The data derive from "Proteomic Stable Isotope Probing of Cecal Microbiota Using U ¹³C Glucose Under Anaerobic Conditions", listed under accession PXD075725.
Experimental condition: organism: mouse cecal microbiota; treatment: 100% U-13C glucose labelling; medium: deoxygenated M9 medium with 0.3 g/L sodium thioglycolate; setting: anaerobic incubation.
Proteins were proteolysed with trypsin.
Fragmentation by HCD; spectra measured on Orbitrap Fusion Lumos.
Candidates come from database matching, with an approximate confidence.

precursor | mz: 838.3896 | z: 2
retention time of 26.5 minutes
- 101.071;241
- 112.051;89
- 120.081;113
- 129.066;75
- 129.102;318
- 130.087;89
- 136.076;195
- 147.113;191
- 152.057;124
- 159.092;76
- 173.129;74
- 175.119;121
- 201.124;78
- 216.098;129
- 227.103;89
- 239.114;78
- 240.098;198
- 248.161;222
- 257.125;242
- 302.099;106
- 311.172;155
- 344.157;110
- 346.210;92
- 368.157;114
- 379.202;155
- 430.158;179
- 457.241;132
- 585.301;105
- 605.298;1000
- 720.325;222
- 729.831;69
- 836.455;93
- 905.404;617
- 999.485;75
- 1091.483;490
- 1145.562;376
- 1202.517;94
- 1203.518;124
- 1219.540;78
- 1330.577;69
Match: LSQQQWGQDPEMTK
Confidence: 0.99
PTMs: none | Calculated monoisotopic mass: 1674.7672 Da | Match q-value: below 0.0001 | Measured neutral mass: 1674.765 Da | Order not shown by the fragments: L1-S2, G7-Q8, P10-E11
Matched peaks:
- 101.071;241 imm. Q
- 112.051;89 unknown
- 120.081;113 unknown
- 129.066;75 unknown
- 129.102;318 y1-H2O
- 130.087;89 y1-NH3
- 136.076;195 unknown
- 147.113;191 y1
- 152.057;124 unknown
- 159.092;76 imm. W
- 173.129;74 a2
- 175.119;121 unknown
- 201.124;78 b2
- 216.098;129 internal-SQ
- 227.103;89 internal-PE
- 239.114;78 unknown
- 240.098;198 unknown
- 248.161;222 y2
- 257.125;242 internal-QQ
- 302.099;106 unknown
- 311.172;155 b3-H2O
- 344.157;110 internal-SQQ
- 346.210;92 unknown
- 368.157;114 unknown
- 379.202;155 y3
- 430.158;179 unknown
- 457.241;132 b4
- 585.301;105 b5
- 605.298;1000 y5
- 720.325;222 y6
- 729.831;69 unknown
- 836.455;93 unknown
- 905.404;617 y8
- 999.485;75 unknown
- 1091.483;490 y9
- 1145.562;376 unknown
- 1202.517;94 y10-NH3
- 1203.518;124 y10-NH3 isotope
- 1219.540;78 y10
- 1330.577;69 y11-NH3